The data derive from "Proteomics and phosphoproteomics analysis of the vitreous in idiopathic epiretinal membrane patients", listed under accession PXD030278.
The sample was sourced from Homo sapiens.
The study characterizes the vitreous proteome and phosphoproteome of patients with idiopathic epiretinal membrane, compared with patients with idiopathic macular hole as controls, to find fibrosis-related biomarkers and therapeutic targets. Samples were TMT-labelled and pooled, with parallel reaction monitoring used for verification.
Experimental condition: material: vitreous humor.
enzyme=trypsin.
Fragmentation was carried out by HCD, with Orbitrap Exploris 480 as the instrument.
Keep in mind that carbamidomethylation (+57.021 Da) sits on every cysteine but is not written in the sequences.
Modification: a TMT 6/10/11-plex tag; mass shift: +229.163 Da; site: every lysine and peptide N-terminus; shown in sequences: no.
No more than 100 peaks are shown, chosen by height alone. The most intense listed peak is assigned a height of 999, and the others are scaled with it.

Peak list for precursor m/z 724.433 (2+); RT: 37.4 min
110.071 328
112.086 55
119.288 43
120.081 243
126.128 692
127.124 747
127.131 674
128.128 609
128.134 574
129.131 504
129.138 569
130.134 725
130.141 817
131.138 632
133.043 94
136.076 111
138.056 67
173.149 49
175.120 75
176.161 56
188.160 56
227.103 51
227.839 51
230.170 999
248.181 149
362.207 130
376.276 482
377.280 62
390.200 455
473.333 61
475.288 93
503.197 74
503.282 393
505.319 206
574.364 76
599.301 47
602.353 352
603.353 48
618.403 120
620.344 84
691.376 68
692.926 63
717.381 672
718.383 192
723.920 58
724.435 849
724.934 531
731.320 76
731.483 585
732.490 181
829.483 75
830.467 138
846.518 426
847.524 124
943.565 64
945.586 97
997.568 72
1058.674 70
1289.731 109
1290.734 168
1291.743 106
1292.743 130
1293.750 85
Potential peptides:
1. CLVN(deam)LIEK [0.99]
Theoretical neutral mass: 1446.8522 Da
Matched intensity: 85%
Backbone bonds with an ion: 7 of 7
Source protein: Complement factor B (CFB, P00751)
Location: 292-299
Species: Homo sapiens
Neutral mass: 1446.851 Da
Stretches of unproven order: none
Fragment ions:
mz,ion
126.128,reporter ion
127.124,reporter ion
127.131,reporter ion
128.128,reporter ion
128.134,reporter ion
129.131,reporter ion
129.138,reporter ion
130.134,reporter ion
130.141,reporter ion
131.138,reporter ion
133.043,C(cam) immonium
230.170,intact tag
362.207,a1
376.276,y1
377.280,y1 M+1
390.200,b1
475.288,a2
503.282,b2
505.319,y2
574.364,a3
602.353,b3
603.353,b3 M+1
618.403,y3
717.381,b4
718.383,b4 M+1
724.435,prec²⁺
724.934,prec²⁺ M+1
731.483,y4
732.490,y4 M+1
829.483,y5-NH3
830.467,b5
846.518,y5
847.524,y5 M+1
943.565,b6
945.586,y6
1058.674,y7